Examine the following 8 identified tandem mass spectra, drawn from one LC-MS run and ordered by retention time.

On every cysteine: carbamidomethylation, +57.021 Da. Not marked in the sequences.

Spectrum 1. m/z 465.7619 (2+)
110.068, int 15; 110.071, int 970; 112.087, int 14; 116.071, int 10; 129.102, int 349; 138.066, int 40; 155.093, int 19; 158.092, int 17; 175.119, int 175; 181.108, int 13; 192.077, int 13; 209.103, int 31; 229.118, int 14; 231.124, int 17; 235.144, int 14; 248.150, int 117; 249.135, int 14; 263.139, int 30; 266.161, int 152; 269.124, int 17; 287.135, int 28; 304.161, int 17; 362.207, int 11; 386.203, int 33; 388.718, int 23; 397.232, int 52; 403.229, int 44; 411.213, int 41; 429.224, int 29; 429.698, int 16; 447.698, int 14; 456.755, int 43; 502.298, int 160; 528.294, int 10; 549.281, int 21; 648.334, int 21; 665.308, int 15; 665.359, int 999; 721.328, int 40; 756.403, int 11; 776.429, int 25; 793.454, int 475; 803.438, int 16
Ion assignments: 175.119 is y1, 304.161 is y2, 403.229 is y3, 502.298 is y4, 665.359 is y5, 793.454 is y6, 397.232 is y6^2, 266.161 is b2, 429.224 is b3, 528.294 is b4, 756.403 is b6, 158.092 is y1-NH3, 287.135 is y2-NH3, 386.203 is y3-NH3, 648.334 is y5-NH3, 776.429 is y6-NH3, 388.718 is y6-NH3^2, 248.150 is b2-H2O, 249.135 is b2-NH3, 411.213 is b3-H2O, 456.755 is precursor-H2O^2, 229.118 is internal VE, 235.144 is internal YV-CO, 263.139 is internal YV, 362.207 is internal YVV, 110.071 is immonium H, 112.087 is immonium R-NH3
Ranked matches:
1) HKYVVER, probability 99%
Modified residues: none | Elemental formula: C42H67N13O11 | Explained intensity: 85% | Cleavages seen: 6 of 6

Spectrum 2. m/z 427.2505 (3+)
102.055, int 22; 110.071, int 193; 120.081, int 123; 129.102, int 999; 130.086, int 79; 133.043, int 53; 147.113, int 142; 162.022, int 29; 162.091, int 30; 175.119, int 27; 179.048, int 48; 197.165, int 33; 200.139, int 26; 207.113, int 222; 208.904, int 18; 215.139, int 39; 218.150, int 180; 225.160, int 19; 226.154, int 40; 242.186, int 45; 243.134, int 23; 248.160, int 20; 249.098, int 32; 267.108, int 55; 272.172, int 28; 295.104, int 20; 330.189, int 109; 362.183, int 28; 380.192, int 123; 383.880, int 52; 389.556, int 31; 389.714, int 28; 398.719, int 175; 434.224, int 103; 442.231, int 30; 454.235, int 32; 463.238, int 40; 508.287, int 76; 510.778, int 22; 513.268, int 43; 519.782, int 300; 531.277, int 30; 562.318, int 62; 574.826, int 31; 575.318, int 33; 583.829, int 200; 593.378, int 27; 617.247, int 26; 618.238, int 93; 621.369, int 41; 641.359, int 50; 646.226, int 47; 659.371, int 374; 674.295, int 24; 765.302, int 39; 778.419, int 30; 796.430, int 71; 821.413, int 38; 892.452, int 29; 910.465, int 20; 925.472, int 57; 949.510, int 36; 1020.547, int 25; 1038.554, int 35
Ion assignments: 147.113 is y1, 218.150 is y2, 434.224 is y4, 562.318 is y5, 659.371 is y6, 330.189 is y6^2, 796.430 is y7, 398.719 is y7^2, 925.472 is y8, 463.238 is y8^2, 1038.554 is y9, 519.782 is y9^2, 583.829 is y10^2, 389.556 is y10^3, 242.186 is b2, 621.369 is b5, 129.102 is y1-H2O, 130.086 is y1-NH3, 200.139 is y2-H2O, 641.359 is y6-H2O, 778.419 is y7-H2O, 389.714 is y7-H2O^2, 454.235 is y8-H2O^2, 1020.547 is y9-H2O, 510.778 is y9-H2O^2, 574.826 is y10-H2O^2, 575.318 is y10-NH3^2, 225.160 is b2-NH3, 593.378 is a5, 215.139 is internal LE-CO, 226.154 is internal PK, 243.134 is internal LE, 249.098 is internal EH-H2O, 267.108 is internal EH, 362.183 is internal LEH-H2O, 380.192 is internal LEH, 442.231 is internal PKSE, 508.287 is internal KLEH, 513.268 is internal PKSEA, 102.055 is immonium E, 110.071 is immonium H
Ranked matches:
1) LKLEHPKSEAK, probability 99%
Modified residues: none | Elemental formula: C57H98N16O17 | Explained intensity: 79% | Cleavages seen: 9 of 10

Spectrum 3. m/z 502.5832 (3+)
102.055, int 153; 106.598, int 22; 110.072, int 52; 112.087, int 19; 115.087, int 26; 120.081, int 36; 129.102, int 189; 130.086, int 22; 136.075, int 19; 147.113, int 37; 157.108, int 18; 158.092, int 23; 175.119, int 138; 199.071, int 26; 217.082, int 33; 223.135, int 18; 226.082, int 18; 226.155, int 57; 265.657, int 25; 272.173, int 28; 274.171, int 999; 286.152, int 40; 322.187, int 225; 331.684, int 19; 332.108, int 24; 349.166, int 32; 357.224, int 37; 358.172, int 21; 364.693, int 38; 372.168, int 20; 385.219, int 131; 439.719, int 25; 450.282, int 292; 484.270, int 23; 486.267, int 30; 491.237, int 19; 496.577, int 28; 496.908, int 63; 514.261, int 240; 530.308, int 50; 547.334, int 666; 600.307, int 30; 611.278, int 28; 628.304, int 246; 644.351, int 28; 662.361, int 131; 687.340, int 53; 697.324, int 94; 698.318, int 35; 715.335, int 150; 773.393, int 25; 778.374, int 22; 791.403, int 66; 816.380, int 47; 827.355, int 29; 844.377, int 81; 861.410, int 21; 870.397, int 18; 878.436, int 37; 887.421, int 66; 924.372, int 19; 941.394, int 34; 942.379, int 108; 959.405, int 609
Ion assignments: 175.119 is y1, 322.187 is y2, 450.282 is y3, 547.334 is y4, 274.171 is y4^2, 662.361 is y5, 331.684 is y5^2, 791.403 is y6, 878.436 is y7, 439.719 is y7^2, 286.152 is b2, 385.219 is b3, 514.261 is b4, 628.304 is b5, 715.335 is b6, 358.172 is b6^2, 844.377 is b7, 959.405 is b8, 157.108 is y1-H2O, 158.092 is y1-NH3, 530.308 is y4-NH3, 265.657 is y4-NH3^2, 644.351 is y5-H2O, 773.393 is y6-H2O, 861.410 is y7-NH3, 611.278 is b5-NH3, 697.324 is b6-H2O, 349.166 is b6-H2O^2, 827.355 is b7-NH3, 941.394 is b8-H2O, 942.379 is b8-NH3, 357.224 is a3, 486.267 is a4, 600.307 is a5, 687.340 is a6, 816.380 is a7, 496.577 is precursor-H2O^3, 496.908 is precursor-NH3^3, 199.071 is internal SE-H2O, 217.082 is internal SE, 226.155 is internal PK, 332.108 is internal SED, 102.055 is immonium E, 112.087 is immonium R-NH3, 120.081 is immonium F
Ranked matches:
1) REVENSEDPKFR, probability 99%
Modified residues: none | Elemental formula: C63H100N20O23 | Explained intensity: 88% | Cleavages seen: 10 of 11

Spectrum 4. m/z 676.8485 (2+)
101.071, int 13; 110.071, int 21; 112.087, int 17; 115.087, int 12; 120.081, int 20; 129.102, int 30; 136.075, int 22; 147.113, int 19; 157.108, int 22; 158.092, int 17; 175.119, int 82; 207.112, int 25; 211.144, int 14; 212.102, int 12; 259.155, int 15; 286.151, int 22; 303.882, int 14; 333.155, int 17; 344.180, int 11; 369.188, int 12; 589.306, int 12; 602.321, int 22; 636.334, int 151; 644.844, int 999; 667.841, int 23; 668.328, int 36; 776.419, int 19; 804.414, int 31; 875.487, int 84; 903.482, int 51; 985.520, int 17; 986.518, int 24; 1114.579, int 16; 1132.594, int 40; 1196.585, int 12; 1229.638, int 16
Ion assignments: 175.119 is y1, 1196.585 is y9, 804.414 is b6, 903.482 is b7, 157.108 is y1-H2O, 158.092 is y1-NH3, 286.151 is y2-NH3, 985.520 is y8-CH4SO, 1132.594 is y9-CH4SO, 986.518 is b8-CH4SO, 1114.579 is b9-CH4SO, 776.419 is a6, 875.487 is a7, 667.841 is precursor-H2O^2, 668.328 is precursor-NH3^2, 101.071 is immonium Q, 112.087 is immonium R-NH3, 120.081 is immonium F
Ranked matches:
1) RFWNSIVM(ox)QR, probability 90%
Modified residues: oxidation on M8 | Elemental formula: C60H93N19O15S | Explained intensity: 28% | Cleavages seen: 4 of 9

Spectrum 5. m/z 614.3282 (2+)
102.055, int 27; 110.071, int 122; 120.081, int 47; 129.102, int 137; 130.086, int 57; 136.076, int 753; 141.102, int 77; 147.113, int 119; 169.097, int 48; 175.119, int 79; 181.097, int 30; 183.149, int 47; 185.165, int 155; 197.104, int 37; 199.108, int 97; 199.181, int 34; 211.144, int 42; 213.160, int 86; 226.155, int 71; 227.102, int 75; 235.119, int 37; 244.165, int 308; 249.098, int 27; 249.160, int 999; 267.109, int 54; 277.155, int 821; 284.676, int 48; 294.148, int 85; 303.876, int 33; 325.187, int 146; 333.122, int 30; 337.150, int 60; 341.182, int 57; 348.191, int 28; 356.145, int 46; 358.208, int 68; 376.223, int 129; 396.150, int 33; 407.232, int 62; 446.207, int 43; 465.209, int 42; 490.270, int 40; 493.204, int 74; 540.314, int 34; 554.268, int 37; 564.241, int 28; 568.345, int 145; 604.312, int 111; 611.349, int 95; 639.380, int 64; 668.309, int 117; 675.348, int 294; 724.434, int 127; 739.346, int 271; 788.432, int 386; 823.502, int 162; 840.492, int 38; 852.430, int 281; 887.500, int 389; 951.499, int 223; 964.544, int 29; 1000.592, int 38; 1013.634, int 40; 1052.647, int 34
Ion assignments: 147.113 is y1, 294.148 is y2, 407.232 is y3, 554.268 is y4, 668.309 is y5, 739.346 is y6, 852.430 is y7, 951.499 is y8, 277.155 is b2, 376.223 is b3, 129.102 is y1-H2O, 130.086 is y1-NH3, 490.270 is y4-CH4SO, 604.312 is y5-CH4SO, 675.348 is y6-CH4SO, 788.432 is y7-CH4SO, 887.500 is y8-CH4SO, 358.208 is b3-H2O, 249.160 is a2, 185.165 is internal LV-CO, 213.160 is internal LV, 333.122 is internal ANM(ox), 446.207 is internal LANM(ox), 136.076 is immonium Y
Ranked matches:
1) YLVLANM(ox)LM(ox)K, probability 99%
Modified residues: oxidation on M7 and oxidation on M9 | Elemental formula: C55H94N12O15S2 | Explained intensity: 68% | Cleavages seen: 8 of 9

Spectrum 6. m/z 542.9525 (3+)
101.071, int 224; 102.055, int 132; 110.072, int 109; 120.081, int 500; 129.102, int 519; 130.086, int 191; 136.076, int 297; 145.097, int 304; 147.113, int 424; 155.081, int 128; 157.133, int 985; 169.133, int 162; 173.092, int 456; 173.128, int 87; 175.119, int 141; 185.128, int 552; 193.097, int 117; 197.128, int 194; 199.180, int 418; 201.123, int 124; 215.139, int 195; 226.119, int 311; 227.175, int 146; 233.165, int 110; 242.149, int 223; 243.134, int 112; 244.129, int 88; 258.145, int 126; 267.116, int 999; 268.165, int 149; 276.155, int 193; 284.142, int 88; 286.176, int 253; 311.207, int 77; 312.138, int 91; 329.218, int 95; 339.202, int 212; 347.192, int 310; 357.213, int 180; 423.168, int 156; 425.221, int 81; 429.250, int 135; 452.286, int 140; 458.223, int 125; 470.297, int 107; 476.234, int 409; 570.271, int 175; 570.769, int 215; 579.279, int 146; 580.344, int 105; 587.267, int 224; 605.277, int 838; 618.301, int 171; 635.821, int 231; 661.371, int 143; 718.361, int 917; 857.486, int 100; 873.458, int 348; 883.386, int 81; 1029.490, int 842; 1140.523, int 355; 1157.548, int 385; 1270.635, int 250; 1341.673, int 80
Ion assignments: 175.119 is y1, 1270.635 is y9, 635.821 is y9^2, 1341.673 is y10, 185.128 is b2, 286.176 is b3, 357.213 is b4, 268.165 is b3-H2O, 339.202 is b4-H2O, 718.361 is b12-NH3^2, 157.133 is a2, 329.218 is a4, 101.071 is immonium Q, 102.055 is immonium E, 120.081 is immonium F, 136.076 is immonium Y
Ranked matches:
1) ALTAEVYFLQCRR, probability 90%
Modified residues: only the fixed ones | Elemental formula: C72H115N21O20S | Explained intensity: 31% | Cleavages seen: 4 of 12

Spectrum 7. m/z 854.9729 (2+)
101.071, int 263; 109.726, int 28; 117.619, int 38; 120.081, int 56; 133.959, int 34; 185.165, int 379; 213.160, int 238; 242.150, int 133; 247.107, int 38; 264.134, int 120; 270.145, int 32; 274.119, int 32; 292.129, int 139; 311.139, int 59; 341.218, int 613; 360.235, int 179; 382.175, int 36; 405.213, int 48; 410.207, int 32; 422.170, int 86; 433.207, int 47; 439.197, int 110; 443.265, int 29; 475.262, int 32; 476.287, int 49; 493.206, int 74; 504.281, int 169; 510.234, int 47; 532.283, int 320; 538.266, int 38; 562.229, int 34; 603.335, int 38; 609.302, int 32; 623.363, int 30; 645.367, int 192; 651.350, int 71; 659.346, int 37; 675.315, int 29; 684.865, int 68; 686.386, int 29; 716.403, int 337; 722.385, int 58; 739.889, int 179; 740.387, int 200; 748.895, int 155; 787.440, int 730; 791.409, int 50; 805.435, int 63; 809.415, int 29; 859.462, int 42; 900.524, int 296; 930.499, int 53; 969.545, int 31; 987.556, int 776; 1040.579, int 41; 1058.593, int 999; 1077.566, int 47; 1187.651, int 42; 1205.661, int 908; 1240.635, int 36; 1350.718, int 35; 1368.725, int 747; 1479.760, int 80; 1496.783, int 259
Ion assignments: 360.235 is y3, 475.262 is y4, 532.283 is y5, 645.367 is y6, 716.403 is y7, 787.440 is y8, 900.524 is y9, 987.556 is y10, 1058.593 is y11, 1205.661 is y12, 603.335 is y12^2, 1368.725 is y13, 684.865 is y13^2, 1496.783 is y14, 748.895 is y14^2, 805.435 is y15^2, 213.160 is b2, 341.218 is b3, 504.281 is b4, 651.350 is b5, 722.385 is b6, 809.415 is b7, 969.545 is y10-H2O, 1040.579 is y11-H2O, 1187.651 is y12-H2O, 1350.718 is y13-H2O, 1479.760 is y14-NH3, 739.889 is y14-H2O^2, 740.387 is y14-NH3^2, 791.409 is b7-H2O, 185.165 is a2, 476.287 is a4, 242.150 is internal IQ, 264.134 is internal QY-CO, 292.129 is internal QY, 311.139 is internal YF, 382.175 is internal YFA, 405.213 is internal IQY, 439.197 is internal QYF, 510.234 is internal QYFA, 101.071 is immonium Q, 120.081 is immonium F
Ranked matches:
1) VIQYFASIAAIGDRGK, probability 99%
Modified residues: none | Elemental formula: C78H125N21O22 | Explained intensity: 91% | Cleavages seen: 13 of 15

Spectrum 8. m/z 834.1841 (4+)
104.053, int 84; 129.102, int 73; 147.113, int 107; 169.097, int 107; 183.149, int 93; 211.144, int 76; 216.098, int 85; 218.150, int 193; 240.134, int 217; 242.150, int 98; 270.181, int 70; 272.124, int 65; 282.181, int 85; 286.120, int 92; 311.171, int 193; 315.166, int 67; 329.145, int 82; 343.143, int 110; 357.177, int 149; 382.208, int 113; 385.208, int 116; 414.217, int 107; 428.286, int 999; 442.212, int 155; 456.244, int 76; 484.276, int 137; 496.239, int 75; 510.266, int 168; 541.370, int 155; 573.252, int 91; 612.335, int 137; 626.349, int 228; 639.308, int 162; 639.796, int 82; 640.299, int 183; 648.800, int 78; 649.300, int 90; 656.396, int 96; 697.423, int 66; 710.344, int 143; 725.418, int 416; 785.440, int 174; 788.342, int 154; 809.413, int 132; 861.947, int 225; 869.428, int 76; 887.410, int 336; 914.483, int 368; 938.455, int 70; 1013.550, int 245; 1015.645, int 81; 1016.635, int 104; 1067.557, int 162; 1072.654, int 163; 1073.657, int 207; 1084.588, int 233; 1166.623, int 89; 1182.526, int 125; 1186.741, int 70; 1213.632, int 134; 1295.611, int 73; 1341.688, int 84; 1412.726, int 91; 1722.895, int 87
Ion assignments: 147.113 is y1, 218.150 is y2, 428.286 is y4, 541.370 is y5, 656.396 is y6, 785.440 is y7, 914.483 is y8, 1013.550 is y9, 1084.588 is y10, 1213.632 is y11, 1341.688 is y12, 1412.726 is y13, 1722.895 is y17, 861.947 is y17^2, 242.150 is b2, 357.177 is b3, 456.244 is b4, 626.349 is b6, 725.418 is b7, 1067.557 is b11, 1166.623 is b12, 129.102 is y1-H2O, 496.239 is b5-NH3, 697.423 is a7, 169.097 is internal PA, 183.149 is internal IP-CO, 211.144 is internal IP, 216.098 is internal SGA, 240.134 is internal PAA, 270.181 is internal VGL, 272.124 is internal DVG, 282.181 is internal PIA, 286.120 is internal PMG, 311.171 is internal PAAA, 315.166 is internal SGAV, 329.145 is internal AQE, 343.143 is internal PMGG, 382.208 is internal PAAAA, 385.208 is internal DVGL, 442.212 is internal PMGGV, 510.266 is internal PAAAAQ, 573.252 is internal PMGGVM, 104.053 is immonium M
Ranked matches:
1) IQDVGLVPMGGVMSGAVPAAAAQEAVEEDIPIAK, probability 99%
Modified residues: none | Elemental formula: C145H241N37O48S2 | Explained intensity: 71% | Cleavages seen: 20 of 33

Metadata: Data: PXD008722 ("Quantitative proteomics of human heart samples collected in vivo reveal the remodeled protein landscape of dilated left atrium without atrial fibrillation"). The sample was sourced from Homo sapiens. Sample conditions: material: right atrium biopsy; clinical group: mitral valve regurgitation; fraction: 7. Digestion: trypsin. The peptide ions were fragmented by HCD; the mass spectrometer was Q Exactive.